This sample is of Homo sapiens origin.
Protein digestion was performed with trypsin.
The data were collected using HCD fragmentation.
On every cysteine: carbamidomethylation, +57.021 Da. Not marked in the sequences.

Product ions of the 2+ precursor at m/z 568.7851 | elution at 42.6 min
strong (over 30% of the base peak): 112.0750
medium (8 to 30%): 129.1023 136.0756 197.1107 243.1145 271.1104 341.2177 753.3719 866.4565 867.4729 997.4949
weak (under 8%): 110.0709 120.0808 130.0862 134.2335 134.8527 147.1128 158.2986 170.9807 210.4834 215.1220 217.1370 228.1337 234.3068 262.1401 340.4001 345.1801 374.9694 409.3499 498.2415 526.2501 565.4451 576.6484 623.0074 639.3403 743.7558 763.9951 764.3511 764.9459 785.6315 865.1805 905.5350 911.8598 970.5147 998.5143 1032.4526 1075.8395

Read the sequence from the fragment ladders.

Neutral mass 1135.556 Da (precursor m/z 568.7851, 2+).

Take water plus a proton (19.018) as the start and read the y series from the C-terminus:
y1 147.1128: +128.0950 = K
y2 262.1401: +115.0273 = D
y4 526.2501: +264.1100 = possibly T + Y
y5 639.3403: +113.0902 = L/I
y6 753.3719: +114.0316 = N
y7 866.4565: +113.0846 = L/I
y8 997.4949: +131.0384 = M
Last y ion to whole peptide (MH+): 139.07 = P with the terminal +42.01

b ions, from the N-terminus, starting at a proton (1.007):
b ion 271.1104: +270.1031 = a gap of unknown composition
b ion 498.2415: +227.1311 = possibly A + R, or L/I + N, or Q + V

Reading, N- to C-terminus: (+42.01)-PMLNL(264.1100 Da)DK (unresolved stretches are given as masses). Mass does not tell L from I, so L stands for either.

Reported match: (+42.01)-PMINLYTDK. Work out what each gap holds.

264.1100: YT, 264.111 by calculation
Calculated mass 1135.558 Da; observed 1135.556 Da.

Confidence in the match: confident, 99%
Peak assignments: a1 112.0750, y7 866.4565, y8 997.4949, a2 243.1145, b2 271.1104, y6 753.3719, y1-H2O 129.1023, Imm-Y 136.0756, int. INL 341.2177, y1 147.1128, b4 498.2415, y2 262.1401, y1-NH3 130.0862, int. IN 228.1337, y4 526.2501, y3-H2O 345.1801, y5 639.3403